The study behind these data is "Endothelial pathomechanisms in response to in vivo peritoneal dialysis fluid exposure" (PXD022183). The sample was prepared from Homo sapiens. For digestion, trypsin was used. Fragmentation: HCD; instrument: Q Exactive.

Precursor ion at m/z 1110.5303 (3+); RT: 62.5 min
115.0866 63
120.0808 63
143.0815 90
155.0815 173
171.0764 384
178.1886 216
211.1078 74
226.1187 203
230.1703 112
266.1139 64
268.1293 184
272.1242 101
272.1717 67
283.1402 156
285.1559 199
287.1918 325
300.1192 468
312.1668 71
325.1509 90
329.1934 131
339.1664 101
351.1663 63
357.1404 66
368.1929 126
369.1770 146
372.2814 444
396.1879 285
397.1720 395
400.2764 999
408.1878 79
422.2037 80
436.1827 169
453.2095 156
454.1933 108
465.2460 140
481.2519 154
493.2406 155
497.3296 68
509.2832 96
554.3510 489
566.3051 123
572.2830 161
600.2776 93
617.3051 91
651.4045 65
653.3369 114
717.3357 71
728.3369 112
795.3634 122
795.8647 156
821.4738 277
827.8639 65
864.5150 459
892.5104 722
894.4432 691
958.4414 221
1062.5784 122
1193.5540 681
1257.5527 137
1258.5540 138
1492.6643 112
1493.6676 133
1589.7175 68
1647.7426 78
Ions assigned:
  272.1717 y2 +PR
  329.1934 y3 +G
  717.3357 y7
  958.4414 y10 +P(+15.99)GA
  1257.5527 y13 +P(+15.99)GE
  287.1918 b1 +(+229.16)-G
  400.2764 b2 +L
  497.3296 b3 +P
  554.3510 b4 +G
  651.4045 b5 +P
  821.4738 b7 +P(+15.99)G
  892.5104 b8 +A
  1062.5784 b10 +P(+15.99)G
  312.1668 y3-17
  509.2832 y5-64
  566.3051 y6-64
  653.3369 y7-64
  894.4432 y10-64
  1193.5540 y13-64
  1492.6643 y16-64
  1589.7175 y17-64
  372.2814 a2
  864.5150 a8
  268.1293 internal-GPP(+15.99)
  283.1402 internal-GPQ
  300.1192 internal-P(+15.99)GE
  325.1509 internal-GPP(+15.99)G
  339.1664 internal-PP(+15.99)GA
  357.1404 internal-GEP(+15.99)G
  396.1879 internal-P(+15.99)GPQ
  397.1720 internal-PP(+15.99)GE
  422.2037 internal-PGPP(+15.99)G
  453.2095 internal-P(+15.99)GPQG
  493.2406 internal-PGPP(+15.99)GA
  600.2776 internal-P(+15.99)GPQGF
  120.0808 immonium F
  230.1703 intact tag
  1258.5540 y13+i
  1493.6676 y16-64+i
Candidates, best first:
#1 (+229.16)-GLPGPP(+15.99)GAP(+15.99)GPQGFQGPP(+15.99)GEP(+15.99)GEP(+15.99)GASGPM(+15.99)GPR | 0.35